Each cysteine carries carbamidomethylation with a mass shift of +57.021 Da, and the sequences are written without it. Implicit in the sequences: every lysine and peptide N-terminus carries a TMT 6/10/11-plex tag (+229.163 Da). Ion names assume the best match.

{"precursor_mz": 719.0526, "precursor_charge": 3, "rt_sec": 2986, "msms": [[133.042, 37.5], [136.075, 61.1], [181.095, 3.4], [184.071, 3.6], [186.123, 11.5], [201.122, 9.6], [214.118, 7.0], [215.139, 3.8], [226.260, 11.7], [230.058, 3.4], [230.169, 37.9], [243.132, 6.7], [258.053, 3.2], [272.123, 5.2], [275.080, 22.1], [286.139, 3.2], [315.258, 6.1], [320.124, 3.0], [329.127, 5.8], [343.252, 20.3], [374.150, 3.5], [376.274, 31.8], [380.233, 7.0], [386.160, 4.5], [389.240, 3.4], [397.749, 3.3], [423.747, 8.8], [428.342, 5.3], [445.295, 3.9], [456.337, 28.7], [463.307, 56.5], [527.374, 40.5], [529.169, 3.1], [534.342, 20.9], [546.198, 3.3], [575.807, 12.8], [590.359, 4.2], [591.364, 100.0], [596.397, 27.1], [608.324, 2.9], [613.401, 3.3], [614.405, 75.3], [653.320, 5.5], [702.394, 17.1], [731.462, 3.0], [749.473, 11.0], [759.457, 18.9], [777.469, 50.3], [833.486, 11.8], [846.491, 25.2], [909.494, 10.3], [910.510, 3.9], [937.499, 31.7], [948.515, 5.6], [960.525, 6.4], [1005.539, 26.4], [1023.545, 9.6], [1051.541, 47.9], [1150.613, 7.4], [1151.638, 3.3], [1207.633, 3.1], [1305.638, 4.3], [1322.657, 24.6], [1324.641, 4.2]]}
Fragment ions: 133.042 [Imm-C(cam)] | 136.075 [Imm-Y] | 186.123 [internal NV-CO] | 214.118 [internal NV] | 215.139 [internal IE-CO] | 230.169 [whole tag] | 243.132 [internal IE] | 272.123 [internal VGD] | 275.080 [internal CN] | 286.139 [internal GDI] | 315.258 [a1] | 343.252 [b1] | 374.150 [internal CNV] | 376.274 [y1] | 428.342 [a2] | 445.295 [y2-H2O] | 456.337 [b2] | 463.307 [y2] | 527.374 [b3] | 534.342 [y3] | 591.364 [y4] | 596.397 [b4-H2O] | 614.405 [b4] | 702.394 [y5-H2O] | 749.473 [a5] | 759.457 [b5-H2O] | 777.469 [b5] | 833.486 [y6] | 937.499 [b6] | 948.515 [y7] | 1005.539 [y8] | 1023.545 [a7] | 1051.541 [b7] | 1150.613 [b8] | 1207.633 [b9] | 1305.638 [b10-NH3] | 1322.657 [b10]
ID: LIASYCNVGDIEGASK
Certainty: high
Theoretical neutral mass: 2154.1397 Da
Mass error: -1.7 ppm
Bond coverage: 14 of 15
Protein match: Leucine-rich PPR motif-containing protein, mitochondrial (LRPPRC, P42704)
Position in protein: 203-218

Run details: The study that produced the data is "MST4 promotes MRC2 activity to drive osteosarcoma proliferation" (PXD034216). The biological material was derived from Homo sapiens. Sample conditions: strain: SaOS-2; material: osteosarcoma cells; tmt mix: MST4 overexpression and empty vector control, three replicates each. Proteins were cut into peptides with trypsin. Acquisition: HCD on Orbitrap Fusion.